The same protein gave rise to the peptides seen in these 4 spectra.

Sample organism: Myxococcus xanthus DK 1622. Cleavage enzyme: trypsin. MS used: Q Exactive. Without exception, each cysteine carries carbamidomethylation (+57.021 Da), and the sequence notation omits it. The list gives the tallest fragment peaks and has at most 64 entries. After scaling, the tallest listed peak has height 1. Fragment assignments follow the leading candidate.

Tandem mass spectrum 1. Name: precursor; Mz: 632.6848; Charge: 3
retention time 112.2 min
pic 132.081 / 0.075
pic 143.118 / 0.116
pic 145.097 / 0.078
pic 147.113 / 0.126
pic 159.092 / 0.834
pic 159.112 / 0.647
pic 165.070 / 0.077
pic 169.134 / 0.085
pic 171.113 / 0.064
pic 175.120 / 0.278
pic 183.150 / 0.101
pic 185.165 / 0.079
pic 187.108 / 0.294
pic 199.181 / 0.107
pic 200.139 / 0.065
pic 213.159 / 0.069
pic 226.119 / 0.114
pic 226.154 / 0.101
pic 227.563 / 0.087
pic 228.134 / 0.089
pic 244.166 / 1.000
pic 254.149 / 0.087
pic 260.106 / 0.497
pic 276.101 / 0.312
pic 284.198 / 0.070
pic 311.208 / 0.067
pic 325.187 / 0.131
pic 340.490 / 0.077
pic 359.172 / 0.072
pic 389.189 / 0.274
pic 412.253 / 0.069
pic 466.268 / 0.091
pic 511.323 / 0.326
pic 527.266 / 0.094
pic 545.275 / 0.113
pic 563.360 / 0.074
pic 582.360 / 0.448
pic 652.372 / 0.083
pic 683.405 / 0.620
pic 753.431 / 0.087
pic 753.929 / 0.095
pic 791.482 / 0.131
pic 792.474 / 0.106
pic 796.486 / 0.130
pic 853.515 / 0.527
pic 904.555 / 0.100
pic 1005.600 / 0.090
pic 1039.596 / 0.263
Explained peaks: y1 (147.113) | y2 (244.166) | y5 (511.323) | y6 (582.360) | y7 (683.405) | y8 (796.486) | y9 (853.515) | y10 (1039.596) | b2 (187.108) | b5 (545.275) | y2-18 (226.154) | b5-18 (527.266) | a2 (159.112) | GI-28 internal (143.118) | GI internal (171.113) | VL-28 internal (185.165) | QV-28 internal (200.139) | VL internal (213.159) | AGP internal (226.119) | QV internal (228.134) | MQ internal (260.106) | VLA internal (284.198) | VMQ internal (359.172) | QVLA internal (412.253) | immonium W (159.092)
Plausible peptides:
- SVMQVLAQWGITAGPIPK 99%

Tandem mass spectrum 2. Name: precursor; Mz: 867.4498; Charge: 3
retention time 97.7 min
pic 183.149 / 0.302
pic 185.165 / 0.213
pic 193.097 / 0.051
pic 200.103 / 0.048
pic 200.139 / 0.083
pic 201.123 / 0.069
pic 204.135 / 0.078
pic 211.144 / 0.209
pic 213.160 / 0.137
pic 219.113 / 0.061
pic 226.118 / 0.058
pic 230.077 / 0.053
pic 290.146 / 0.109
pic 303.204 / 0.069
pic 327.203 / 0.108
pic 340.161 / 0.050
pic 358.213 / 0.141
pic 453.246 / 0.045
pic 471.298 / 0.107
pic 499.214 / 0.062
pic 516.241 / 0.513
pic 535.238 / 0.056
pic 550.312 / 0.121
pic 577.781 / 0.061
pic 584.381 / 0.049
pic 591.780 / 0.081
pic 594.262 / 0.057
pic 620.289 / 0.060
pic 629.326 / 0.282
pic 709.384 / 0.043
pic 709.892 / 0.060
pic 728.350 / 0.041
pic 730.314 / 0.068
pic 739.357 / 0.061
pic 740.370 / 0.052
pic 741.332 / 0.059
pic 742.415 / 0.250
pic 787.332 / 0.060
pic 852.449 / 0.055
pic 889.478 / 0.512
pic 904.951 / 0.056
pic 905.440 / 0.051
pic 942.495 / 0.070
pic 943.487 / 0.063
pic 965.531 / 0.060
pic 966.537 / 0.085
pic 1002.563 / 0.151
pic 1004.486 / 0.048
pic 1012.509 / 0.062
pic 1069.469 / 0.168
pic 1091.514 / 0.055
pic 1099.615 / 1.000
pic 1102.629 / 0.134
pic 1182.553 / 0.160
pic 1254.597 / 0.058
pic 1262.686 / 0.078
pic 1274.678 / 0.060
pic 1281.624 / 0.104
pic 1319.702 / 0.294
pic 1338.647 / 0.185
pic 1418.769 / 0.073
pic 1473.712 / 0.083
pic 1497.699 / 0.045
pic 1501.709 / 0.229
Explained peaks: y2 (290.146) | y4 (516.241) | y5 (629.326) | y6 (742.415) | y7 (889.478) | y8 (1002.563) | y9 (1099.615) | y9^2+ (550.312) | y10 (1262.686) | y11 (1319.702) | y12 (1418.769) | y12^2+ (709.892) | b3 (230.077) | b7 (730.314) | b8 (787.332) | b11 (1069.469) | b11^2+ (535.238) | b12 (1182.553) | b12^2+ (591.780) | b13 (1281.624) | b14 (1338.647) | b15 (1501.709) | y4-17 (499.214) | a15 (1473.712) | PI-28 internal (183.149) | LV-28 internal (185.165) | VT internal (201.123) | PI internal (211.144) | LV internal (213.160) | GPGQ internal (340.161) | PIF internal (358.213) | PIFL internal (471.298) | PIFLL internal (584.381)
Plausible peptides:
- GGDVTYHGPGQLVGYPIFLLPEDR 90%

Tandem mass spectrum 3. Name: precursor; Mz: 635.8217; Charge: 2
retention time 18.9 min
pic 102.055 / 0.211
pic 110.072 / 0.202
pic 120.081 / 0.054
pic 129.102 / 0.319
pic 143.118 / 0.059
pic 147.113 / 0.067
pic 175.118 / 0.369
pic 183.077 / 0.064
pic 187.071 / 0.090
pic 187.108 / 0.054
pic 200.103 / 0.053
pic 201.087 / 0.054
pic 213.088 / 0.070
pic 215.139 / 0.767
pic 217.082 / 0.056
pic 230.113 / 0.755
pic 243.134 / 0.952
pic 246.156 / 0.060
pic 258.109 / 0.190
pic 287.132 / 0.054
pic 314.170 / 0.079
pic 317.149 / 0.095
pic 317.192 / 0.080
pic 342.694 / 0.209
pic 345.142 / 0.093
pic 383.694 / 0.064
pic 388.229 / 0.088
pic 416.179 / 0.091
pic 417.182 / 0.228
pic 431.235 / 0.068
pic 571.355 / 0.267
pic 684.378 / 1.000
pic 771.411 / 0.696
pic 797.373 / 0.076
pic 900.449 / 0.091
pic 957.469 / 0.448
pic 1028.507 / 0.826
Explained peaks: y1 (175.118) | y2 (246.156) | y3 (317.192) | y4 (388.229) | y7 (684.378) | y7^2+ (342.694) | y8 (771.411) | y9 (900.449) | y10 (957.469) | y11 (1028.507) | b2 (243.134) | b3 (314.170) | a2 (215.139) | EA-18 internal (183.077) | GE internal (187.071) | AQ internal (200.103) | EA internal (201.087) | ES internal (217.082) | EAG internal (258.109) | AGES internal (345.142) | immonium E (102.055)
Plausible peptides:
- LEAGESPAQAAAR 99%

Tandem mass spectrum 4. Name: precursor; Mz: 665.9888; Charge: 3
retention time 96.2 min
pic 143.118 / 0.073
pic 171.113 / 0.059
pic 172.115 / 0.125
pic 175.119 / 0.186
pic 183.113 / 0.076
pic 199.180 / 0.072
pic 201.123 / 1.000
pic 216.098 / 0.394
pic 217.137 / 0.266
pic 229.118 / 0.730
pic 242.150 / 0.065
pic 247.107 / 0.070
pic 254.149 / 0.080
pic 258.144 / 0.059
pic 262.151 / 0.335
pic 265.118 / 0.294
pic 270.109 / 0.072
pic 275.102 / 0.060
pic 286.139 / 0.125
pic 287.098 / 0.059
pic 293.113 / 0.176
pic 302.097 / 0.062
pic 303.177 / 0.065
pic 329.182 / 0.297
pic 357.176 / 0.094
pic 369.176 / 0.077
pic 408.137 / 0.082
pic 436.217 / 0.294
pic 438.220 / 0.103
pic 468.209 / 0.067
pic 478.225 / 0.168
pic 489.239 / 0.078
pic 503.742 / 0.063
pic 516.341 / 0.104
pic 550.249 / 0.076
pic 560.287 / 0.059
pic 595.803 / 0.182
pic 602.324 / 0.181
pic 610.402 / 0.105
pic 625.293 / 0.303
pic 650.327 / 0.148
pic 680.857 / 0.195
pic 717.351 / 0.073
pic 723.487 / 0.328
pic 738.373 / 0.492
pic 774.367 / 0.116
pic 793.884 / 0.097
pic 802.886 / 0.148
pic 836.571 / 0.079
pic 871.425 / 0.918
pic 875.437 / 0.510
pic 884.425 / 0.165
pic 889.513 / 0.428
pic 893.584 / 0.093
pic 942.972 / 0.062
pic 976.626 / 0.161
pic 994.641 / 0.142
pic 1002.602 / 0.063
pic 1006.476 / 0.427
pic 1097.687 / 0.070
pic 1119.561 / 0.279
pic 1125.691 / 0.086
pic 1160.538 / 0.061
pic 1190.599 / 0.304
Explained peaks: y1 (175.119) | y2 (262.151) | y4 (478.225) | y5 (625.293) | y6 (738.373) | y7 (875.437) | y7^2+ (438.220) | y8 (1006.476) | y8^2+ (503.742) | y9 (1119.561) | y9^2+ (560.287) | y10 (1190.599) | y10^2+ (595.803) | y12^2+ (680.857) | y14^2+ (802.886) | y15^2+ (884.425) | b2 (229.118) | y14-18^2+ (793.884) | a2 (201.123) | GL-28 internal (143.118) | GL internal (171.113) | GLA internal (242.150) | EY-28 internal (265.118) | EY-18 internal (275.102) | DGL internal (286.139) | EY internal (293.113) | EDG internal (302.097) | DGLA internal (357.176) | YED internal (408.137)
Plausible peptides:
- VEYEDGLALMHLFSESR 99%

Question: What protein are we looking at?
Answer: Octanoyltransferase (lipB, Q9X6X4).

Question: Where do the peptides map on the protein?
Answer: VEYEDGLALMHLFSESR (12-28), GGDVTYHGPGQLVGYPIFLLPEDR (77-100), SVMQVLAQWGITAGPIPK (113-130), LEAGESPAQAAAR (263-275).

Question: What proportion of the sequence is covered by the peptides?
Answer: 20% coverage, from 72 of 357 residues.